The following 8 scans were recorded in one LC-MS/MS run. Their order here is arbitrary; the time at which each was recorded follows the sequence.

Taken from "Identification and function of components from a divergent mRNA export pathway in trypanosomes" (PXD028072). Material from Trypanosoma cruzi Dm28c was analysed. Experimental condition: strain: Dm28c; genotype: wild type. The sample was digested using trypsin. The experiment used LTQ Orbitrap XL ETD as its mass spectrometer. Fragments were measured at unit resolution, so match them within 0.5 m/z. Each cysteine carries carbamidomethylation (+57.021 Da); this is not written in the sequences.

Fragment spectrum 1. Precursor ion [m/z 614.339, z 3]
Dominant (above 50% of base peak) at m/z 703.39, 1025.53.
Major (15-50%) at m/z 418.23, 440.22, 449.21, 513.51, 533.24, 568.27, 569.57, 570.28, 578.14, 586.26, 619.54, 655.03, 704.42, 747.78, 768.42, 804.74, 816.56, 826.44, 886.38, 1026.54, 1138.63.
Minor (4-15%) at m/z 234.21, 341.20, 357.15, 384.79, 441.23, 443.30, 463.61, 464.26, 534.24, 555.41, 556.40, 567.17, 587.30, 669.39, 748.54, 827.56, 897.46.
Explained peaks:
mz,ion
234.21,y2 +SK
418.23,y4 +AI
533.24,y5 +D
703.39,y7 +VA
816.56,y8 +L
341.20,b3 +LQV
555.41,b5 +VD
669.39,b6 +N
768.42,b7 +V
897.46,b8 +E
449.21,b8++
1025.53,b9 +Q
513.51,b9++
1138.63,b10 +L
569.57,b10++
619.54,b11++ +V
655.03,b12++ +A
747.78,b14++ +DA
804.74,b15++ +I
440.22,b4 or b8-H2O++
534.24,y5 iso1
704.42,y7 iso1
1026.54,b9 iso1
Likeliest peptide: LQVVDNVEQLVADAISK (99%)
RT (min): 77.2

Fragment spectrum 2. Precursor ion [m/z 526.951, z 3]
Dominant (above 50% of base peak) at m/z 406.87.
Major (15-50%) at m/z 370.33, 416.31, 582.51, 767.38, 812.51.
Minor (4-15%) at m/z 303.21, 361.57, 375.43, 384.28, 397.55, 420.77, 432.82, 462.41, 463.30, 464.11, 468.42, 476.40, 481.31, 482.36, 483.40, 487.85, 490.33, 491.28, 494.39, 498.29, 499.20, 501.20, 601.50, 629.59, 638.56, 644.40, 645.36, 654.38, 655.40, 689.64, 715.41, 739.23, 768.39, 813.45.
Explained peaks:
mz,ion
303.21,y2 +QR
416.31,y3 +L
644.40,y5 +EV
715.41,y6 +A
812.51,y7 +P
406.87,y7++
463.30,y8++ +I
654.38,b5
767.38,b6 +I
384.28,b6++
432.82,b7++ +P
468.42,b8++ +A
582.51,b10++ +EV
645.36,y5 iso1
655.40,b5 iso1
768.39,b6 iso1
813.45,y7 iso1
Likeliest peptide: TTHWQIPAEVLQR (99%)
RT (min): 49.3

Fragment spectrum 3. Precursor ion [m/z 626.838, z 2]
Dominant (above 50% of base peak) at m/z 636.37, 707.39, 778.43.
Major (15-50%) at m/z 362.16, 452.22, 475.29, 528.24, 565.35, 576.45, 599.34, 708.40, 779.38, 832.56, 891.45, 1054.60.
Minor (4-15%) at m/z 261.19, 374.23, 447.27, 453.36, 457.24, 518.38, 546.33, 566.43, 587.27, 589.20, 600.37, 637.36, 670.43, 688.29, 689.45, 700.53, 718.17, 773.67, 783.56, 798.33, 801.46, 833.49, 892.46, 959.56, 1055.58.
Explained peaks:
mz,ion
452.22,y3 +YNR
565.35,y4 +I
636.37,y5 +A
707.39,y6 +A
778.43,y7 +A
891.45,y8 +L
1054.60,y9 +Y
576.45,y10++ +P
362.16,b3 +TPY
475.29,b4 +L
546.33,b5 +A
688.29,b7 +AA
801.46,b8 +I
457.24,b4-H2O
528.24,b5-H2O
599.34,b6-H2O
670.43,b7-H2O
783.56,b8-H2O
447.27,a4
518.38,a5
453.36,y3 iso1
566.43,y4 iso1
637.36,y5 iso1
708.40,y6 iso1
779.38,y7 iso1
892.46,y8 iso1
1055.58,y9 iso1
Likeliest peptide: TPYLAAAIYNR (99%)
RT (min): 49.5

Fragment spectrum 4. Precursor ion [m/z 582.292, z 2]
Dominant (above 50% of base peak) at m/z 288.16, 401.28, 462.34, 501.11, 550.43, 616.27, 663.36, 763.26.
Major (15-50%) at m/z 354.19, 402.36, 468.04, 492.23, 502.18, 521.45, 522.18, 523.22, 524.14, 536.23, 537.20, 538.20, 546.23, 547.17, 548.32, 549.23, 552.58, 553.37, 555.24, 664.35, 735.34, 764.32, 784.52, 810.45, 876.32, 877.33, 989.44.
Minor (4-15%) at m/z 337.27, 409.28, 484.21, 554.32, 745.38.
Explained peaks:
mz,ion
288.16,y2 +LR
401.28,y3 +L
548.32,y4 +F
663.36,y5 +D
810.45,y6 +M(+15.99)
462.34,y7++ +L
354.19,b3 +(-17.03)-QEL
501.11,b4 +M(+15.99)
616.27,b5 +D
763.26,b6 +F
876.32,b7 +L
989.44,b8 +L
484.21,b4-NH3
402.36,y3 iso1
502.18,b4 iso1
549.23,y4 iso1
664.35,y5 iso1
764.32,b6 iso1
877.33,b7 iso1
Likeliest peptide: (-17.03)-QELM(+15.99)DFLLR (99%)
RT (min): 73.1

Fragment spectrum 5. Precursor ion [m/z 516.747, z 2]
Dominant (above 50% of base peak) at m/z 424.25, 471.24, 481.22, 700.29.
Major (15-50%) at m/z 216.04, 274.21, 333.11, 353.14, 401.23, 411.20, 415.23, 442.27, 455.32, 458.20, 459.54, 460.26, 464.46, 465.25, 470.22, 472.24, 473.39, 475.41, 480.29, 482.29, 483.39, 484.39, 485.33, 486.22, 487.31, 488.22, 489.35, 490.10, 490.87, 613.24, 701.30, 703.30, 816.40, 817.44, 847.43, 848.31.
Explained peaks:
mz,ion
274.21,y2 +VR
411.20,y3 +H
613.24,y5 +SD
700.29,y6 +S
847.43,y7 +F
424.25,y7++
333.11,b3 +NAF
701.30,y6 iso1
848.31,y7 iso1
Likeliest peptide: NAFSSDHVR (99%)
RT (min): 25.3

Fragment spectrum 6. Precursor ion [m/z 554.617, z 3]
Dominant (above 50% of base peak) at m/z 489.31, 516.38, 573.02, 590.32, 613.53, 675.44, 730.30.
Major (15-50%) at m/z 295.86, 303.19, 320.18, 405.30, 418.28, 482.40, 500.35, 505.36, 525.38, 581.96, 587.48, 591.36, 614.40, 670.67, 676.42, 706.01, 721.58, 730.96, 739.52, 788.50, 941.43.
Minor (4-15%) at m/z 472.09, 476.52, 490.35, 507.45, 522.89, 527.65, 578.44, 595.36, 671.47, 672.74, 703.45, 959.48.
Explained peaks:
mz,ion
303.19,y2 +QR
418.28,y3 +D
489.31,y4 +A
590.32,y5 +T
295.86,y5++
703.45,y6 +L
525.38,y10++
581.96,y11++ +L
739.52,y14++ +DSL
500.35,b5
613.53,b6 +L
959.48,b10
587.48,b12++ +LT
482.40,b5-H2O
595.36,b6-H2O
578.44,b12-H2O++
490.35,y4 iso1
591.36,y5 iso1
614.40,b6 iso1
Likeliest peptide: ALDSLLGDSSLTADQR (99%)
RT (min): 56.5

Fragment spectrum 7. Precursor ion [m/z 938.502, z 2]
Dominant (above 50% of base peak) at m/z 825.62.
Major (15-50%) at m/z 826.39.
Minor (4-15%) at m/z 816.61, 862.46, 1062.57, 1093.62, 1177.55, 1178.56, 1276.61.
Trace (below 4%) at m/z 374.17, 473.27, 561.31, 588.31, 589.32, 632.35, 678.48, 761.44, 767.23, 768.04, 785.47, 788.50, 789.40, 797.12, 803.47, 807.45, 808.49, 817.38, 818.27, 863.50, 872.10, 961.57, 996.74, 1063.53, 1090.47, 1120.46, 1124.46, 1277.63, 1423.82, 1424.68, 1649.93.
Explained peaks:
mz,ion
561.31,y5
632.35,y6 +A
761.44,y7 +E
862.46,y8 +T
961.57,y9 +V
1062.57,y10 +T
1177.55,y11 +D
1276.61,y12 +V
1423.82,y13 +F
1649.93,y15 +PE
825.62,y15++
816.61,y15-H2O++
863.50,y8 iso1
1063.53,y10 iso1
1178.56,y11 iso1
1277.63,y12 iso1
1424.68,y13 iso1
Likeliest peptide: LIPEFVDTVTEATLEAK (99%)
RT (min): 69.6

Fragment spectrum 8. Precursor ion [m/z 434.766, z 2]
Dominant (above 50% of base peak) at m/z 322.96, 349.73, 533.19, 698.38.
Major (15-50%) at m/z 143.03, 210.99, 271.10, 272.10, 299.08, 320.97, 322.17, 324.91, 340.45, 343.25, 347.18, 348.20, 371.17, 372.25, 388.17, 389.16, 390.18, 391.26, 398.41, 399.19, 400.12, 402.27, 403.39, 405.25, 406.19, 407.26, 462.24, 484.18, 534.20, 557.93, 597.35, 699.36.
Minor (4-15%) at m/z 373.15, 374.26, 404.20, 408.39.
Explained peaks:
mz,ion
347.18,y3 +TVK
484.18,y4 +H
597.35,y5 +L
698.38,y6 +T
349.73,y6++
406.19,y7++ +I
143.03,a2
699.36,y6 iso1
Likeliest peptide: GITLHTVK (99%)
RT (min): 29.3